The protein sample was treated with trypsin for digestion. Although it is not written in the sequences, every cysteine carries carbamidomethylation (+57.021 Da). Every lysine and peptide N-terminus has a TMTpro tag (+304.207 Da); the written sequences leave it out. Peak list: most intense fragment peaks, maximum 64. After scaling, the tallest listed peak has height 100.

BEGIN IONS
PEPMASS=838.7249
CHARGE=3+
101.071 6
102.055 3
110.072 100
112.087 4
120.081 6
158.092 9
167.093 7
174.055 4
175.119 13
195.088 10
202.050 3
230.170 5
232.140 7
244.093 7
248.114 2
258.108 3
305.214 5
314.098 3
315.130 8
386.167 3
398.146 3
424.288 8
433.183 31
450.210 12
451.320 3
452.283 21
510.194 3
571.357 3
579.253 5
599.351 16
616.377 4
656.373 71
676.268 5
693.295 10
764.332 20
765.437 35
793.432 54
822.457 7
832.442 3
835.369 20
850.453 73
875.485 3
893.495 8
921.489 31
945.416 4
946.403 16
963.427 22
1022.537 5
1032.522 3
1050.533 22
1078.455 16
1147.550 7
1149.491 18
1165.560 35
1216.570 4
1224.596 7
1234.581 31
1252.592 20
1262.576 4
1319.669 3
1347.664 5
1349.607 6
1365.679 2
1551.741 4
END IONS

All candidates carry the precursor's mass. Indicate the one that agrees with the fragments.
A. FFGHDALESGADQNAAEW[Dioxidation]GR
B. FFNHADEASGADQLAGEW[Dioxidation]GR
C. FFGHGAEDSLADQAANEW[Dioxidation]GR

It is C, FFGHGAEDSLADQAANEW[Dioxidation]GR. Count of matched b and y ions: 14 for A, 10 for B and 23 for C.

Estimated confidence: 90%
What each peak is: y1+ 175.119; y2+ 232.140; y3+ 450.210; y4+ 579.253; y5+ 693.295; y6+ 764.332; y7+ 835.369; y8+ 963.427; y9+ 1078.455; y10+ 1149.491; y11+ 1262.576; y12+ 1349.607; b1+ 452.283; b2+ 599.351; b3+ 656.373; b4+ 793.432; b5+ 850.453; b6+ 921.489; b7+ 1050.533; b8+ 1165.560; b9+ 1252.592; b10+ 1365.679; b12+ 1551.741; y1-NH3+ 158.092; y3-NH3+ 433.183; y5-NH3+ 676.268; y8-H2O+ 945.416; y8-NH3+ 946.403; b5-H2O+ 832.442; b7-H2O+ 1032.522; b8-H2O+ 1147.550; b9-H2O+ 1234.581; b10-H2O+ 1347.664; a1+ 424.288; a2+ 571.357; a4+ 765.437; a5+ 822.457; a6+ 893.495; a7+ 1022.537; a9+ 1224.596; internal-GH-CO 167.093; internal-GH 195.088; internal-DQ 244.093; internal-GAE 258.108; internal-ADQ 315.130; internal-ADQA 386.167; imm. Q 101.071; imm. E 102.055; imm. H 110.072; imm. R-NH3 112.087; imm. F 120.081; cleaved tag 305.214